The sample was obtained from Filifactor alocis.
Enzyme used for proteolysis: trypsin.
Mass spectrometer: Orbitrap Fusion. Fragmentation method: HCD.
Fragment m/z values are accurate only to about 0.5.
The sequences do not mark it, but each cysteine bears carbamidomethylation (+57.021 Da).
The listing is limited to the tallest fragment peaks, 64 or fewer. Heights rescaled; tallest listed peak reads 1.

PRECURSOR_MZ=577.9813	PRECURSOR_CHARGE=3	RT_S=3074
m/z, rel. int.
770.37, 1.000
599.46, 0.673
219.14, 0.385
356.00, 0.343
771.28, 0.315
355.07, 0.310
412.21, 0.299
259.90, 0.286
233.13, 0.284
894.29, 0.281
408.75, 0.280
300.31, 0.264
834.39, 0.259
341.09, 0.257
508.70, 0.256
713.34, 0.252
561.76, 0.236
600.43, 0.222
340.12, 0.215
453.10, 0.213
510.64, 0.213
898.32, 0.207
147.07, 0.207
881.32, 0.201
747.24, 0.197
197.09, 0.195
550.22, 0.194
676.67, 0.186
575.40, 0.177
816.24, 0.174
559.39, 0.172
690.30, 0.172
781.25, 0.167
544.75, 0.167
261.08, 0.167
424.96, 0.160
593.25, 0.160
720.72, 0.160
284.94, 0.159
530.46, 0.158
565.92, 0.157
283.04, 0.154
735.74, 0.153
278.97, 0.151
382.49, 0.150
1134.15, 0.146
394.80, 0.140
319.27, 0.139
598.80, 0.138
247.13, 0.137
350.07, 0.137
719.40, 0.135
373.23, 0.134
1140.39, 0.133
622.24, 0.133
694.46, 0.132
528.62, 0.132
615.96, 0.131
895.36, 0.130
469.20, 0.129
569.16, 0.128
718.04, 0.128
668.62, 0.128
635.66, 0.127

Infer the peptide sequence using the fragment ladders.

For the precursor at m/z 577.9813 in charge state 3+, the neutral mass is 1730.922 Da.

y series, C-terminal end first, starting from the mass of water plus a proton (19.018):
y1 147.07: +128.05 = K/Q
y3 373.23: +226.16 = possibly E + P, or L/I + L/I (order not shown)
y5 599.46: +226.23 = possibly E + P, or L/I + L/I (order not shown)
y6 713.34: +113.88 = N
y7 770.37: +57.03 = G
y8 898.32: +127.95 = K/Q
The whole peptide (MH+) lies 833.61 above the last y ion, matching a gap (residues unknown)

b ladder as read from the N-terminus, with a proton (1.007) as the base:
b? 341.09: +340.08 = a gap (residues unknown)
b? 412.21: +71.12 = A
b? 575.40: +163.19 = Y
b? 690.30: +114.90 = D
b? 747.24: +56.94 = G
b? 834.39: +87.15 = S

Sequence with mass gaps: <340.08>AYDGS(K/Q)GN<226.23><226.16>(K/Q).

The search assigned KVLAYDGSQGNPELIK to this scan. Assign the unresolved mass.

- KVL: calculated 340.247, observed 340.08
- PE: calculated 226.095, observed 226.23
- LI: calculated 226.168, observed 226.16
Whole peptide: calculated 1730.920 Da, measured 1730.922.

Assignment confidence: high
Interpreted peaks:
147.07	y1+
300.31	y5++
341.09	b3+
355.07	y3-H2O+
373.23	y3+
408.75	b8-H2O++
412.21	b4+
575.40	b5+
599.46	y5+
600.43	y5+ iso1
615.96	b12++
690.30	b6+
713.34	y6+
747.24	b7+
770.37	y7+
771.28	y7+ iso1
834.39	b8+
898.32	y8+